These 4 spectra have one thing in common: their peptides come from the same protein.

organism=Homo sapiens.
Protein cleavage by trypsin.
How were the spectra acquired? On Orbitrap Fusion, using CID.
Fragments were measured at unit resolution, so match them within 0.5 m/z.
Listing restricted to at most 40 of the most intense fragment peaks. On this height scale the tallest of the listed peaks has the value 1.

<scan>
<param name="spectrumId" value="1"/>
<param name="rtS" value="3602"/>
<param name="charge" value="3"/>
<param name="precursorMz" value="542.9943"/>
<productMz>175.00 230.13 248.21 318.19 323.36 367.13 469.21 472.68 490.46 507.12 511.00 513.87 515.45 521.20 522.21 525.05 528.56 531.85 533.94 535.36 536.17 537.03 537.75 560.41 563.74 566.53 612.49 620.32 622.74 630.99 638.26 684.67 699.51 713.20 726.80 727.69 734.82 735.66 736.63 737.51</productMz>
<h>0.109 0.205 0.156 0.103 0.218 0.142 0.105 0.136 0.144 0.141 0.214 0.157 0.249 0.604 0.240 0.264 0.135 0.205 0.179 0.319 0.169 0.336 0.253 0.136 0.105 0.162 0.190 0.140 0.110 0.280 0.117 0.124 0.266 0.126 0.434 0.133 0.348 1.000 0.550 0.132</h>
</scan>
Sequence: [TMT6plex]-HQASISELK[TMT6plex]R, probability 85%
Matched peaks: 726.80: b9 2+, 537.03: prec-H2O 3+, 630.99: y9 2+, 323.36: y3 2+, 248.21: b2 2+, 367.13: b1, 175.00: y1

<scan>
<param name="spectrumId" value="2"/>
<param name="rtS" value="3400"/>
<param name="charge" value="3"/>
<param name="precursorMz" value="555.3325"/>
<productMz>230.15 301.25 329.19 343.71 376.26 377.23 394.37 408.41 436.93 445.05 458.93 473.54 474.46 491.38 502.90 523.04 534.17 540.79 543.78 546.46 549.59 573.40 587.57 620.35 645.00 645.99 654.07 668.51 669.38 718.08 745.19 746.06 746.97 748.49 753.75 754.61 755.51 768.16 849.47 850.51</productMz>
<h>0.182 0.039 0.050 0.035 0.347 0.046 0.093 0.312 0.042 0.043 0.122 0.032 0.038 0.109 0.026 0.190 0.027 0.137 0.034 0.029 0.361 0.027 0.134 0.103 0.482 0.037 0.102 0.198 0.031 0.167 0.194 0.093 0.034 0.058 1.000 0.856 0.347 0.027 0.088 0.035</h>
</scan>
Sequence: [TMT6plex]-VK[TMT6plex]ETQEDK[TMT6plex], probability 99%
Matched peaks: 645.00: b7 2+, 549.59: prec-H2O 3+, 376.26: y1, 408.41: b3 2+, 668.51: y7 2+ or b2-H2O, 523.04: b5 2+, 587.57: b6 2+, 458.93: b4 2+, 491.38: y2, 620.35: y3, 849.47: y5, 748.49: y4, 329.19: b1, 377.23: y1 isotope, 301.25: a1, 850.51: y5 isotope, 343.71: b2 2+

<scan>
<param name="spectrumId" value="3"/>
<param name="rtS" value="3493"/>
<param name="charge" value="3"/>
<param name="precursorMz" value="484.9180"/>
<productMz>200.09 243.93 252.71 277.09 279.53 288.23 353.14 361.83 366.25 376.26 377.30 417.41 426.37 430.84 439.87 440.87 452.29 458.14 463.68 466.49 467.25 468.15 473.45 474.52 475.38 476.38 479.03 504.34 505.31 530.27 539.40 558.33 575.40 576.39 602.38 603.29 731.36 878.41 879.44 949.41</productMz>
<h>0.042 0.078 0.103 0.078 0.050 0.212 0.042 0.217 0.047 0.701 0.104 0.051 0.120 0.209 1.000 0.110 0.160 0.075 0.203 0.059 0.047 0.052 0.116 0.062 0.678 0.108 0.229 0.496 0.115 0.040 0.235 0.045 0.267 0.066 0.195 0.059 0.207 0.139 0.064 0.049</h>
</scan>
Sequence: [TMT6plex]-GDAEEM[Oxidation]AQK[TMT6plex], probability 99%
Matched peaks: 439.87: b6 2+, 376.26: y1, 475.38: b7 2+, 504.34: y2, 575.40: y3, 539.40: b8 2+, 479.03: prec-H2O 3+, 361.83: y4 2+, 288.23: y3 2+, 430.84: b6-H2O 2+, 731.36: b5, 602.38: b4, 878.41: b6, 426.37: y5 2+, 505.31: y2 isotope, 377.30: y1 isotope, 252.71: y2 2+, 576.39: y3 isotope, 879.44: b6 isotope, 603.29: b4 isotope, 417.41: y5-H2O 2+, 949.41: b7, 366.25: b5 2+, 558.33: y3-NH3, 530.27: b8-H2O 2+

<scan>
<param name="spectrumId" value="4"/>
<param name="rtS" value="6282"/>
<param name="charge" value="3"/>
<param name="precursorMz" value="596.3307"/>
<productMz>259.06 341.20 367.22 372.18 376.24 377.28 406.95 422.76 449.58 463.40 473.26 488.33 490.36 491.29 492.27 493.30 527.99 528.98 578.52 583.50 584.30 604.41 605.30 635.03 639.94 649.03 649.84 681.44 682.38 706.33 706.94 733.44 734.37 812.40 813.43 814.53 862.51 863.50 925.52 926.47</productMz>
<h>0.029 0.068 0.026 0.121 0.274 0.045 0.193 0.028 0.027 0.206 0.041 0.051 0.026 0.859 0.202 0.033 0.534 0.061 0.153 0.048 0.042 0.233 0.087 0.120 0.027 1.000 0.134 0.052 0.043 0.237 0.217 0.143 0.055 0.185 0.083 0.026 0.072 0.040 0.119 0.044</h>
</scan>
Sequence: [TMT6plex]-HSNLMLEELDK[TMT6plex], probability 99%
Matched peaks: 649.03: b9 2+, 491.29: y2, 527.99: b7 2+, 376.24: y1, 706.33: b10 2+, 604.41: y3, 463.40: b6 2+, 492.27: y2 isotope, 406.95: b5 2+, 812.40: b5, 733.44: y4, 925.52: b6, 605.30: y3 isotope, 813.43: b5 isotope, 862.51: y5, 341.20: b4 2+, 734.37: y4 isotope, 681.44: b4, 488.33: y6 2+, 377.28: y1 isotope, 926.47: b6 isotope, 473.26: y2-H2O, 863.50: y5 isotope, 422.76: y5-H2O 2+, 639.94: b9-H2O 2+, 367.22: b1

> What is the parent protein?
Band 4.1-like protein 2 (EPB41L2, O43491).

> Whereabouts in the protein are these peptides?
GDAEEMAQK (127-135), VKETQEDK (177-184), HSNLMLEELDK (626-636), HQASISELKR (644-653).

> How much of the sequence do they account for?
The covered part amounts to 38 of 1005 residues (4%).